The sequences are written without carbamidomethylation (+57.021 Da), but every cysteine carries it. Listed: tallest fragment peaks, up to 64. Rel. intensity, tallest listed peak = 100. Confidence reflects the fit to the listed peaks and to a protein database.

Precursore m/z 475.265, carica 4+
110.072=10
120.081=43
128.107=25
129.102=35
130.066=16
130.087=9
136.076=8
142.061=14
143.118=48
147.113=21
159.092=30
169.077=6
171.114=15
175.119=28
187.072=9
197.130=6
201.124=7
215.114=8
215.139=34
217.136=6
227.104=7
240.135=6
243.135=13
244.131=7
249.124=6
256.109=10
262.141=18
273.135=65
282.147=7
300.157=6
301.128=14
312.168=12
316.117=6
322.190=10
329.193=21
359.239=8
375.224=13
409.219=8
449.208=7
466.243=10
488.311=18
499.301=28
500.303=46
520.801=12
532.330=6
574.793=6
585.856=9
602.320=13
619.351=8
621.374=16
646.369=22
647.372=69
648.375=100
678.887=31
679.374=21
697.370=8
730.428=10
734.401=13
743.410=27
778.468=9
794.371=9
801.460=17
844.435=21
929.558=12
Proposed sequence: LEGLEDALQKAKQDLAR
How sure: very high, 99%
Modifications: none; Calculated mass: 1897.0269 Da; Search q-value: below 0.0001; Residues the ladder does not order: L1-E2, L8-Q9, K12-D14, L15-A16
Assigned peaks: 215.139 is a2 | 678.887 is y12++ | 175.119 is y1 | 743.410 is y13++ | 801.460 is y7 | 621.374 is y11++ | 243.135 is b2 | 734.401 is y13-H2O++ | 929.558 is y8 | 520.801 is y9-NH3++ | 730.428 is y6 | 585.856 is y10++ | 359.239 is y3 | 282.147 is b3-H2O | 316.117 is internal-EDA | 300.157 is b3

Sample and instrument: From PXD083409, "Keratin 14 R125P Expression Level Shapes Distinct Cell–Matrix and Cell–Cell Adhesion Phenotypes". Sample origin: Homo sapiens. The protease used was trypsin. The peptides were measured on Q Exactive HF.